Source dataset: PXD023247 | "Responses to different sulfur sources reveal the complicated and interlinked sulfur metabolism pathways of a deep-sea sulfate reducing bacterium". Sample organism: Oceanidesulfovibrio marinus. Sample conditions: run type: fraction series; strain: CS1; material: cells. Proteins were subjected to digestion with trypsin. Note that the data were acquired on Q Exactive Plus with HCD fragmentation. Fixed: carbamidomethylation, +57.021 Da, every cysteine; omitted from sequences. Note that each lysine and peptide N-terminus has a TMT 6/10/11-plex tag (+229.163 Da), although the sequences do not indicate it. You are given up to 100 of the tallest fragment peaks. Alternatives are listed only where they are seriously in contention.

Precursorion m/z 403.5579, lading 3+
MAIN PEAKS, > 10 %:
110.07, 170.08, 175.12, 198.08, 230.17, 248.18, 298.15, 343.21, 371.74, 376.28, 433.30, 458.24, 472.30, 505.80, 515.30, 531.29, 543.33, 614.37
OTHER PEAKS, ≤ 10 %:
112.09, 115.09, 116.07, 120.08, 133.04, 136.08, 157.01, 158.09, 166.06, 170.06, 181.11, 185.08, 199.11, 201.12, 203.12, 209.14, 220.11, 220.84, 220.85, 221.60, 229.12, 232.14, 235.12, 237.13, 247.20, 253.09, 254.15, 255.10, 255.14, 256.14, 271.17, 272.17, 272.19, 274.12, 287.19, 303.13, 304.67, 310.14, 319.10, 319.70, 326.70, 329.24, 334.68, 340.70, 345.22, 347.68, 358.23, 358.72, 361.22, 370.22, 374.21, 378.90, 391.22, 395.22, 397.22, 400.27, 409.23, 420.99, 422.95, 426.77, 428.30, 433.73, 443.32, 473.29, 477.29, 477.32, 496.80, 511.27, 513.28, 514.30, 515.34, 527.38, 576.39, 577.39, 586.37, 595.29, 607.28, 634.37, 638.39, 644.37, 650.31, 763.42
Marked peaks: y1 at 175.12 | y2 at 272.17 | y3 at 343.21 | y4 at 458.24 | y5 at 595.29 | y5++ at 298.15 | y6++ at 347.68 | b1 at 287.19 | b2 at 400.27 | b3 at 515.30 | b4 at 614.37 | b6++ at 433.73 | y1-NH3 at 158.09 | y2-NH3 at 255.14 | a4 at 586.37 | int(LD-CO) at 201.12 | int(VH-CO) at 209.14 | int(LD) at 229.12 | int(VH) at 237.13 | int(HD) at 253.09 | Imm-H at 110.07 | Imm-R-NH3 at 112.09 | cleaved tag at 230.17
Shortlist:
1) GLDVHDAPR [secure]
Explained intensity: 48% | Cleavages seen: 8 of 8 | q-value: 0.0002 | Neutral mass: 1207.652 Da